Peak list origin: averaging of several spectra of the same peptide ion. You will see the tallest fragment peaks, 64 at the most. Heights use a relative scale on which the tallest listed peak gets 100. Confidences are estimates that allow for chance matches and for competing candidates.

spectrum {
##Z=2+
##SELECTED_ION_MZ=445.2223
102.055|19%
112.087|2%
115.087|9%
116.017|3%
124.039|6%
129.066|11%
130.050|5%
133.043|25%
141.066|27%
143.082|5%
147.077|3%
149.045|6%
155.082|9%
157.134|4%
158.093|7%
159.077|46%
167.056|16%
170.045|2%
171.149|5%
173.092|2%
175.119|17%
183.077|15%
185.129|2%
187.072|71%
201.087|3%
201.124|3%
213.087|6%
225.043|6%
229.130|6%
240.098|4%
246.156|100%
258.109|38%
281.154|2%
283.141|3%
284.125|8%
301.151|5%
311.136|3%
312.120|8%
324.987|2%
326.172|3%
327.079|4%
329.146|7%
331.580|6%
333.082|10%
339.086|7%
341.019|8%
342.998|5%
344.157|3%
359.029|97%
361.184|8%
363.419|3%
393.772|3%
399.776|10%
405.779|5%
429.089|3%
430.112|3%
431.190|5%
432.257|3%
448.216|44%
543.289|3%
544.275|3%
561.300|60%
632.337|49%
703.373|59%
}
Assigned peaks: 175.119 [y1]; 246.156 [y2]; 361.184 [y3]; 448.216 [y4]; 561.300 [y5]; 281.154 [y5 2+]; 632.337 [y6]; 703.373 [y7]; 187.072 [b2]; 258.109 [b3]; 329.146 [b4]; 158.093 [y1-NH3]; 229.130 [y2-NH3]; 344.157 [y3-NH3]; 431.190 [y4-NH3]; 543.289 [y5-H2O]; 544.275 [y5-NH3]; 240.098 [b3-H2O]; 311.136 [b4-H2O]; 159.077 [a2]; 301.151 [a4]; 115.087 [int(AA-CO)]; 143.082 [int(AA)]; 157.134 [int(AL-CO)]; 173.092 [int(EA-CO)]; 183.077 [int(EA-H2O)]; 185.129 [int(AL)]; 201.087 [int(EA)]; 201.124 [int(LS)]; 102.055 [immonium E]; 112.087 [immonium R-NH3]
Sequence: GEAALSDAR (99%)
PTMs: none; Calculated mass: 888.4301 Da; Bonds covered: 7 of 8

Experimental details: The sample was obtained from Homo sapiens. Fragmented using HCD.